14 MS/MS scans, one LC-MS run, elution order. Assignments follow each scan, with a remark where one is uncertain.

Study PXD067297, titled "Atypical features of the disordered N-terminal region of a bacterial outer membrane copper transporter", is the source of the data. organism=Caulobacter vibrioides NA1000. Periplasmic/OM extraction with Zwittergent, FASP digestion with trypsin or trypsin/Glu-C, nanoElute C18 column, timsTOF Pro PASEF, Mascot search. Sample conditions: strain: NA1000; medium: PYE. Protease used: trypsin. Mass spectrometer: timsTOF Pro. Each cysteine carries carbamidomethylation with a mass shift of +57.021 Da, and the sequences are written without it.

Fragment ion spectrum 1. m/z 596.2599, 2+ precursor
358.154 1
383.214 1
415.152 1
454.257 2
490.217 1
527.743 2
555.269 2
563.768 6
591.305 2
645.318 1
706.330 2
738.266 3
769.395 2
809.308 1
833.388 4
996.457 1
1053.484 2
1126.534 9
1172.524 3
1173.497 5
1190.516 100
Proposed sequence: [-17.0265]-QTSDADHAAHR, 90%
Formula: C47H70N18O19 | From protein: DUF4282 domain-containing protein (CCNA_00961, A0A0H3C623)
What each peak is: 383.214 (y3) | 415.152 (b4) | 454.257 (y4) | 490.217 (y9^2) | 591.305 (y5) | 706.330 (y6) | 738.266 (b7) | 809.308 (b8)

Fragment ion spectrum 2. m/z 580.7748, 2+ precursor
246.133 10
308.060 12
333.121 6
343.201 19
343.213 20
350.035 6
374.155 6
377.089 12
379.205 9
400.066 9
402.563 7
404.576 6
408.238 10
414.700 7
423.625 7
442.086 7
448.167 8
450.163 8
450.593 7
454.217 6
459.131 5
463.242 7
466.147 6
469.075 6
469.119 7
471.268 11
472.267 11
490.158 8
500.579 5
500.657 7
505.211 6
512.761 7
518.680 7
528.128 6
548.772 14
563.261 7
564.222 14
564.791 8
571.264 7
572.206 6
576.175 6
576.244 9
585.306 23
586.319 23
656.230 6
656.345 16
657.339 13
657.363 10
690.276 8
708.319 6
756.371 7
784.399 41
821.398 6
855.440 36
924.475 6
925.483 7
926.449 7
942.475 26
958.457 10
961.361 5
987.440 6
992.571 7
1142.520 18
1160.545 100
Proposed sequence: M[+15.9949]ASAQANQPAR, 99%
Formula: C45H77N17O17S | From protein: Uncharacterized protein (CCNA_02295, A0A0H3C8Q2)
What each peak is: 343.213 (y3) | 471.268 (y4) | 505.211 (b5) | 576.244 (b6) | 585.306 (y5) | 656.345 (y6) | 690.276 (b7) | 784.399 (y7) | 855.440 (y8) | 924.475 (y9-H2O) | 925.483 (y9-H2O iso1) | 942.475 (y9) | 1160.545 (prec)

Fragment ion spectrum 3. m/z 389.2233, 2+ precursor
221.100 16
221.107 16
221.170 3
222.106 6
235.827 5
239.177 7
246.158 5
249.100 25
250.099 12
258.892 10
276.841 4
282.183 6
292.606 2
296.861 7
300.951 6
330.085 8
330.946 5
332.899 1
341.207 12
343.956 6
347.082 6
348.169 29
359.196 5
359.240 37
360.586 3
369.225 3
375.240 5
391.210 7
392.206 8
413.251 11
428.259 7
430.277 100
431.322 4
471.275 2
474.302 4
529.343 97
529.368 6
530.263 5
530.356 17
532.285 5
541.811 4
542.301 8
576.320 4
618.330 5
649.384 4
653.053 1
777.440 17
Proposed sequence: [-17.0265]-QHVALAR, 90%
Formula: C34H56N12O9 | From protein: TonB dependent receptor (CCNA_03615, A0A0H3CDK2)
What each peak is: 221.100 (a2) | 246.158 (y2) | 249.100 (b2) | 348.169 (b3) | 359.240 (y3) | 413.251 (y4-NH3) | 430.277 (y4) | 529.343 (y5) | 532.285 (b5) | 649.384 (y6-NH3) | 777.440 (prec)

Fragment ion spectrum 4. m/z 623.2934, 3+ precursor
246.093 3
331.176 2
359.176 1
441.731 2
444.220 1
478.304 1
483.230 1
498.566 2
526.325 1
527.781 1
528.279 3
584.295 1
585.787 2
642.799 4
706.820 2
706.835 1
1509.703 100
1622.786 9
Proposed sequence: GGMLPQDDTAPGQRPGDR, 90%
Formula: C75H122N26O28S | From protein: Beta-barrel assembly machine (BAM) protein BamE (bamE, A0A0H3C826)
What each peak is: 246.093 (b3) | 359.176 (b4) | 441.731 (y8^2) | 444.220 (y4) | 527.781 (y10^2) | 584.295 (b6) | 642.799 (y12^2) | 706.835 (y13^2) | 1509.703 (y14) | 1622.786 (y15)

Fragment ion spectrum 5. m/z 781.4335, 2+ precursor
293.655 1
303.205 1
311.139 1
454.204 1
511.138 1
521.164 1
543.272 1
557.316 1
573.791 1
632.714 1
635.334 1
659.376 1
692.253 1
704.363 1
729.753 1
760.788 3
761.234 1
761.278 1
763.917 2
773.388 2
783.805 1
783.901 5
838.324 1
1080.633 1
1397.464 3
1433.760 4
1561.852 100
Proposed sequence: KFEDAIAKGDVAVAK, 60%
What each peak is: 635.334 (y13-NH3^2) | 659.376 (y7) | 704.363 (b6) | 1433.760 (y14) | 1561.852 (prec)

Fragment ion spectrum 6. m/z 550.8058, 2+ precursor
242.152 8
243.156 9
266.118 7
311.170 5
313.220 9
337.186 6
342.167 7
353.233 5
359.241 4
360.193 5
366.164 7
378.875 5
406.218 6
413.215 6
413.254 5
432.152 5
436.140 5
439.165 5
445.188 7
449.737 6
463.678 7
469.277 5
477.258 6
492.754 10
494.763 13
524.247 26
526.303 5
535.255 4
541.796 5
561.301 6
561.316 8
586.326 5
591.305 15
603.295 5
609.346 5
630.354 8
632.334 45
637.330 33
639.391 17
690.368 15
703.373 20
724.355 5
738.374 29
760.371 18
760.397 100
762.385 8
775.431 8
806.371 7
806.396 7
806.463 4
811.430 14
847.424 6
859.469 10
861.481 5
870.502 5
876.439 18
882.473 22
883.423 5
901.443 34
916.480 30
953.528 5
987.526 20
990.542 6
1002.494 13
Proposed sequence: IAGVGAASDALR, 99%
Formula: C46H81N15O16 | From protein: MerR-family transcriptional regulator (CCNA_02822, A0A0H3CAT0)
What each peak is: 242.152 (b3) | 359.241 (y3) | 449.737 (y10-H2O^2) | 469.277 (b6) | 541.796 (prec-H2O^2) | 561.301 (y5) | 632.334 (y6) | 703.373 (y7) | 724.355 (b9-H2O) | 760.397 (y8) | 859.469 (y9) | 916.480 (y10) | 987.526 (y11)

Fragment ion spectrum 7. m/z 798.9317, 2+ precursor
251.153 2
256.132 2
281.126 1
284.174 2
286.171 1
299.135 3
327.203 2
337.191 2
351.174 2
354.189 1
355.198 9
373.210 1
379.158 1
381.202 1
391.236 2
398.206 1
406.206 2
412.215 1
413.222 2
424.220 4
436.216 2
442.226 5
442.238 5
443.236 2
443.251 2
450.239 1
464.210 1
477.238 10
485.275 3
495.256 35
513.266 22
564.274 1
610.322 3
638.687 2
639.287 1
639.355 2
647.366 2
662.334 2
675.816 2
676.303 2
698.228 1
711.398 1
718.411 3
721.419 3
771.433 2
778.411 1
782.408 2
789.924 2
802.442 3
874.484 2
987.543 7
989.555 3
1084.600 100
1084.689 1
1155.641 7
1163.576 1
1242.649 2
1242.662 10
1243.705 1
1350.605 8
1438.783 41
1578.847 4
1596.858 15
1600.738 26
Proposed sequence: GTPVSAPPATASGLSVGK, 99%
Formula: C69H117N19O24 | From protein: Alpha2 macroglobulin domain-containing extracellular protein (CCNA_03686, A0A0H3CDR9)
What each peak is: 256.132 (b3) | 286.171 (y3-NH3) | 327.203 (a4) | 337.191 (b4-H2O) | 355.198 (b4) | 373.210 (y4-NH3) | 424.220 (b5-H2O) | 442.226 (b5) | 485.275 (y11-H2O^2) | 495.256 (b6-H2O) | 513.266 (b6) | 610.322 (b7) | 647.366 (y7) | 711.398 (y16-NH3^2) | 718.411 (y8) | 778.411 (b9) | 789.924 (prec-H2O^2) | 802.442 (y9-NH3) | 987.543 (y11) | 1084.600 (y12) | 1155.641 (y13) | 1242.662 (y14) | 1438.783 (y16) | 1596.858 (prec)

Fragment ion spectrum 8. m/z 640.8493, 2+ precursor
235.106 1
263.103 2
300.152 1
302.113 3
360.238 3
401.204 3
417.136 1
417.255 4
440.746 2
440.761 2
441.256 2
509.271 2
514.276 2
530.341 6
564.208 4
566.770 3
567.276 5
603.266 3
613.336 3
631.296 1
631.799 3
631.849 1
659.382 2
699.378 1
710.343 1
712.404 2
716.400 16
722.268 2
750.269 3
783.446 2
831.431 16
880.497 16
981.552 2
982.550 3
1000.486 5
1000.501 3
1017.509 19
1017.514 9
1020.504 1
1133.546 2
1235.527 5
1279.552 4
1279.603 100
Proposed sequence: DALTPAVVGNAPR, 90%
Formula: C55H93N17O18 | From protein: TonB-dependent receptor SucA (CCNA_01194, A0A0H3C7C3)
What each peak is: 300.152 (b3) | 401.204 (b4) | 440.746 (y9^2) | 514.276 (y5) | 613.336 (y6) | 631.849 (prec-H2O^2) | 712.404 (y7) | 783.446 (y8) | 880.497 (y9) | 981.552 (y10)
Probable co-eluting peptide: FDWDGEIGGKR [z=2] - 263.103 (b2) | 417.255 (y4) | 530.341 (y5) | 564.208 (b4) | 659.382 (y6) | 716.400 (y7) | 750.269 (b6) | 831.431 (y8) | 1017.509 (y9)

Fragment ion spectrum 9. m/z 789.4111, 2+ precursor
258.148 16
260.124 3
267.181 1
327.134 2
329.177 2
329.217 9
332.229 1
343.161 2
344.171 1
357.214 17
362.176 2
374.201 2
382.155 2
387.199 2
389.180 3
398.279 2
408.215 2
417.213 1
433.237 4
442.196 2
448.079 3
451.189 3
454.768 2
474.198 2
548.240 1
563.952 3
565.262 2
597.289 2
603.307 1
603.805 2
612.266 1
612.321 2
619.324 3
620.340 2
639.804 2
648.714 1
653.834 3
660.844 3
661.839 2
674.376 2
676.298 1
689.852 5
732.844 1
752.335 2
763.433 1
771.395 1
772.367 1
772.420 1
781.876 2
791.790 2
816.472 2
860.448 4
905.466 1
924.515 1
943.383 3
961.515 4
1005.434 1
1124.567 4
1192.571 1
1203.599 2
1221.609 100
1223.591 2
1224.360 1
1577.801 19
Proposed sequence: TVGVPYTADQITNAK, 90%
Formula: C69H112N18O24 | From protein: Cytochrome cbb3 oxidase, cytochrome c subunit ccoO (ccoO, A0A0H3C6N3)
What each peak is: 258.148 (b3) | 329.217 (a4) | 357.214 (b4) | 417.213 (internal-GVPY) | 433.237 (y4) | 548.240 (internal-PYTAD) | 660.844 (y12^2) | 674.376 (y6) | 676.298 (internal-PYTADQ) | 771.395 (b8-H2O) | 860.448 (y8) | 1124.567 (y10) | 1203.599 (y11-H2O) | 1221.609 (y11)

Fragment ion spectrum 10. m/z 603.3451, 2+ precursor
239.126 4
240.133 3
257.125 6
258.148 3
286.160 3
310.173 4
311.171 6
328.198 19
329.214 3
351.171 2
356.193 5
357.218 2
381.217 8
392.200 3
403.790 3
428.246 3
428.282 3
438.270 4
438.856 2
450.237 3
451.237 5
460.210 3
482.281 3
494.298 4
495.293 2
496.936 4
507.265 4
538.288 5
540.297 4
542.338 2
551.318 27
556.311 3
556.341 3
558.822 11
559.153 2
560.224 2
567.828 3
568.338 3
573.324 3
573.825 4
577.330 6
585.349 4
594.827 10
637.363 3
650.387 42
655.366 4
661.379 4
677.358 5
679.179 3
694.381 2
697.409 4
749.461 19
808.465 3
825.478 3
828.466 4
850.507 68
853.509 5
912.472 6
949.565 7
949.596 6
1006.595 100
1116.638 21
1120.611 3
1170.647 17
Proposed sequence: AQGVTVVGIAYK, 99%
Formula: C55H92N14O16 | From protein: Thiol:disulfide interchange protein tlpA (CCNA_03788, A0A0H3CED5)
What each peak is: 257.125 (b3) | 310.173 (y2) | 328.198 (a4) | 356.193 (b4) | 381.217 (y3) | 494.298 (y4) | 495.293 (y10-NH3^2) | 538.288 (b6-H2O) | 551.318 (y5) | 556.311 (b6) | 558.822 (y11-H2O^2) | 567.828 (y11^2) | 594.827 (prec-NH3^2) | 637.363 (b7-H2O) | 650.387 (y6) | 655.366 (b7) | 694.381 (b8-H2O) | 749.461 (y7) | 808.465 (b9-NH3) | 825.478 (b9) | 850.507 (y8) | 949.565 (y9) | 1006.595 (y10) | 1116.638 (y11-H2O)

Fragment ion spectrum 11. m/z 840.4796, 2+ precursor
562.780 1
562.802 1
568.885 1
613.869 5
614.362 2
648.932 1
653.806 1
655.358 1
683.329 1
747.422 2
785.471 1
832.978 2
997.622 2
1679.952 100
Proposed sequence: GLAPDQTLVLVNGARR, 60%
What each peak is: 613.869 (y11^2) | 655.358 (y6-NH3) | 683.329 (b7) | 785.471 (y7) | 997.622 (y9) | 1679.952 (prec)

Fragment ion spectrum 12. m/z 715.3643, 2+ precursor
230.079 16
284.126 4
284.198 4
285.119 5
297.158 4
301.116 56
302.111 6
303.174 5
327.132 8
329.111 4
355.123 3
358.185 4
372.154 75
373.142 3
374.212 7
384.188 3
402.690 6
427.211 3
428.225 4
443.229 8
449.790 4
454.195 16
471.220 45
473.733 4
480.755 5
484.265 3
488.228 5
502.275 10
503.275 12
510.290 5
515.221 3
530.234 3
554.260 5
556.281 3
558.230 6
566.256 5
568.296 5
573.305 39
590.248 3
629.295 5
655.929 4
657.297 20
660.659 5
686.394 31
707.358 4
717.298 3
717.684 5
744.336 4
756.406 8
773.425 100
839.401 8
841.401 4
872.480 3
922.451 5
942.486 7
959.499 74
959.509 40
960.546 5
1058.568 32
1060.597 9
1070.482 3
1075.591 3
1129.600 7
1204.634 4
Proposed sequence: DNAAVWSIAQAQR, 99%
Formula: C61H96N20O20 | From protein: Flagellin (fljJ, A0A0H3C8A4)
What each peak is: 230.079 (b2) | 301.116 (b3) | 303.174 (y2) | 355.123 (b4-NH3) | 372.154 (b4) | 374.212 (y3) | 454.195 (b5-NH3) | 471.220 (b5) | 484.265 (y4-H2O) | 502.275 (y4) | 556.281 (y5-NH3) | 573.305 (y5) | 657.297 (b6) | 686.394 (y6) | 744.336 (b7) | 756.406 (y7-NH3) | 773.425 (y7) | 839.401 (b8-H2O) | 942.486 (y8-NH3) | 959.509 (y8) | 1058.568 (y9) | 1129.600 (y10)

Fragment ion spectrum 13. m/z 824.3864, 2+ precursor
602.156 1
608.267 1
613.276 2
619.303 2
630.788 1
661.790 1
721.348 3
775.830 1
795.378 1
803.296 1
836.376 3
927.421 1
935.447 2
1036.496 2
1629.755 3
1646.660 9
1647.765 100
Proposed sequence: [-17.0265]-QKGWETVDLSGGMEK, 90%
Formula: C71H110N18O25S | From protein: TonB-dependent receptor (CCNA_03227, A0A0H3CB54)
What each peak is: 608.267 (y6) | 721.348 (y7) | 836.376 (y8) | 927.421 (b8) | 935.447 (y9) | 1036.496 (y10) | 1647.765 (prec)

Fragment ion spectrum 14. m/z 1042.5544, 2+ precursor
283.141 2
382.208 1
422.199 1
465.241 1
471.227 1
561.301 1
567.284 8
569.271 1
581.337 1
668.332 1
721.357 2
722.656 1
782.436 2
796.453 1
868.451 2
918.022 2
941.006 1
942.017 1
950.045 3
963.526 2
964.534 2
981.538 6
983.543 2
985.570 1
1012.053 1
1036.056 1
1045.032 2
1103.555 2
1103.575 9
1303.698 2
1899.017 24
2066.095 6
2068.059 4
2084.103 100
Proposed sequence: GQPGQVTLSLPATLGEM[+15.9949]IQK, 90%
Formula: C90H154N24O30S | From protein: Stalk-specific protein X (stpX, A0A0H3C927)
What each peak is: 283.141 (b3) | 382.208 (internal-PGQV) | 567.284 (b6) | 668.332 (b7) | 721.357 (y6) | 868.451 (b9) | 941.006 (y18-H2O^2) | 963.526 (b10-H2O) | 981.538 (b10) | 1103.575 (y10) | 1303.698 (y12) | 1899.017 (y18) | 2084.103 (prec)